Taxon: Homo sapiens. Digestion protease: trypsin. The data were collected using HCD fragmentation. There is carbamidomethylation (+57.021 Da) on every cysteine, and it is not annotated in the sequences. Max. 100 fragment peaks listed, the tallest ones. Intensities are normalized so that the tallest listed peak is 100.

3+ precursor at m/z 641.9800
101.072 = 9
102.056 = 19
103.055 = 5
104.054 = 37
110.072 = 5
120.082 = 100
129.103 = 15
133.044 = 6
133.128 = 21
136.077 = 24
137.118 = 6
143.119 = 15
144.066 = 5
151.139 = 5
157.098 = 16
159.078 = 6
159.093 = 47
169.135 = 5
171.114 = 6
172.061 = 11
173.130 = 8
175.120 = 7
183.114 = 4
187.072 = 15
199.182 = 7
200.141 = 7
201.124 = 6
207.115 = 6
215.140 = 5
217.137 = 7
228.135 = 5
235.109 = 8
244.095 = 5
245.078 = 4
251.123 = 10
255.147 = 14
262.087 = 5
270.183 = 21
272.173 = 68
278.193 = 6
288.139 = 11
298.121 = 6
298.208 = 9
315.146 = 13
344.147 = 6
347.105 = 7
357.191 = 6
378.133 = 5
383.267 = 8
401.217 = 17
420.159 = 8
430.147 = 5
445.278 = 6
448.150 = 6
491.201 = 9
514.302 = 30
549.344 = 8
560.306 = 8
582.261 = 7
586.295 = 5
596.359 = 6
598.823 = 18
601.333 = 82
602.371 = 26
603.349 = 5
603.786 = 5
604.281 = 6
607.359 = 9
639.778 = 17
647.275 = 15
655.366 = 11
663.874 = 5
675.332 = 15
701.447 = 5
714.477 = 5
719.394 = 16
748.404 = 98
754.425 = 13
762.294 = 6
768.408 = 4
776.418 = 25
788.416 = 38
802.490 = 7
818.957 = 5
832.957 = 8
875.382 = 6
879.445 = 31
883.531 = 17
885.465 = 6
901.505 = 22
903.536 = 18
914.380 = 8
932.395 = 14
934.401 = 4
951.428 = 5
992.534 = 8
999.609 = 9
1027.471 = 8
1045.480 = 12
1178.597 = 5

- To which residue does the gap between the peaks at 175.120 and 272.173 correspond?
  Between the peaks lies a gap of 97.053, matching proline (P), for which the residue mass is 97.053.

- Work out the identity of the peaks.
  101.072 -> Imm-Q, 102.056 -> Imm-E, 104.054 -> Imm-M, 120.082 -> Imm-F, 133.044 -> Imm-C(cam), 143.119 -> a2, 159.078 -> GE-CO internal, 159.093 -> Imm-W, 171.114 -> b2, 173.130 -> SL-CO internal, 175.120 -> y1, 183.114 -> SL-H2O internal, 187.072 -> GE internal, 201.124 -> SL internal, 207.115 -> FS-CO internal, 235.109 -> FS internal, 255.147 -> y2-NH3, 262.087 -> TC internal, 272.173 -> y2, 315.146 -> WQ internal, 347.105 -> CGE internal, 357.191 -> b3, 401.217 -> y3, 448.150 -> TCGE internal, 514.302 -> y4, 601.333 -> y5, 748.404 -> y6, 879.445 -> y7, 914.380 -> b8-H2O, 932.395 -> b8, 992.534 -> y8, 1027.471 -> b9-H2O, 1045.480 -> b9, 1178.597 -> y10

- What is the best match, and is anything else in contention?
  GLWQTCGELMFSLEPR, confident, 99%

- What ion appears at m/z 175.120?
  The signal at m/z 175.120 corresponds to y1, namely the last residue (R), charge 1+.

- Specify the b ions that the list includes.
  b2, b3, b8 and b9.

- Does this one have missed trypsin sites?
  None present.

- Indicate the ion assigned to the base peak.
  That's Imm-F at m/z 120.082, in other words the immonium ion of phenylalanine.